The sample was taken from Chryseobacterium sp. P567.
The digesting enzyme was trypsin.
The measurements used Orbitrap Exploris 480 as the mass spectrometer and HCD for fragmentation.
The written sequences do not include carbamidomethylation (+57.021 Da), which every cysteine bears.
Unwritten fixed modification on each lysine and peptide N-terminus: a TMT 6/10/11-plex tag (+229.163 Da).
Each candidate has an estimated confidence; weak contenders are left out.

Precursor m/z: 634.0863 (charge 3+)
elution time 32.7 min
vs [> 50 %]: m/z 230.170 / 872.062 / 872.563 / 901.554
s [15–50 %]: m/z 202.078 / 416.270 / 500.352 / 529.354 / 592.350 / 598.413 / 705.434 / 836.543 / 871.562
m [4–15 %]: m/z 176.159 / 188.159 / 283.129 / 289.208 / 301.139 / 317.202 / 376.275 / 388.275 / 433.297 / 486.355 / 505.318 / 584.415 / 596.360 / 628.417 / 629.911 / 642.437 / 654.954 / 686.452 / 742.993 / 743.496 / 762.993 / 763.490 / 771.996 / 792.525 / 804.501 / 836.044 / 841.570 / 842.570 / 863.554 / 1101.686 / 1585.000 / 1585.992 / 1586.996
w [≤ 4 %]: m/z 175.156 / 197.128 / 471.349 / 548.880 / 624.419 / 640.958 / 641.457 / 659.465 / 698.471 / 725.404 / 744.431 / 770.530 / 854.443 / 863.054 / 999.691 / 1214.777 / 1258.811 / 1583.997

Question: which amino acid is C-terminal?
Lysine [K].

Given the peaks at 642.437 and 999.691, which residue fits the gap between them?
Taking the difference yields 357.254, in agreement with lysine (K) with a TMT 6/10/11-plex tag, residue mass 357.258.

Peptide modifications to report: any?
No, none to report.

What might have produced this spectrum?
SVIIKPVISEK
Confidence in the match: near certain

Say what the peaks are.
197.128 [int PV] | 230.170 [cleaved tag] | 289.208 [a1] | 317.202 [b1] | 376.275 [y1] | 388.275 [a2] | 416.270 [b2] | 471.349 [int IK] | 500.352 [b5^2] | 505.318 [y2] | 529.354 [b3] | 548.880 [b6^2] | 592.350 [y3] | 598.413 [b7^2] | 628.417 [p-NH3^3] | 629.911 [y7^2] | 642.437 [b4] | 654.954 [b8^2] | 686.452 [y8^2] | 698.471 [b9^2] | 705.434 [y4] | 742.993 [y9^2] | 743.496 [y9^2+i] | 762.993 [b10^2] | 763.490 [b10^2+i] | 792.525 [y10^2] | 804.501 [y5] | 901.554 [y6] | 999.691 [b5] | 1258.811 [y7]

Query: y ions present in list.
y1, y2, y3, y4, y5, y6, y7, y8, y9 and y10.

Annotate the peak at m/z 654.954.
m/z: 654.954 | Ion: b8^2 | Description: the first 8 residues (SVIIKPVI), charge 2+

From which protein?
Large ribosomal subunit protein uL23 (rplW, A0A1Z3W7F4, Chryseobacterium indologenes), residues 2 to 12.

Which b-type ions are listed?
b1, b2, b3, b4, b5, b6, b7, b8, b9 and b10.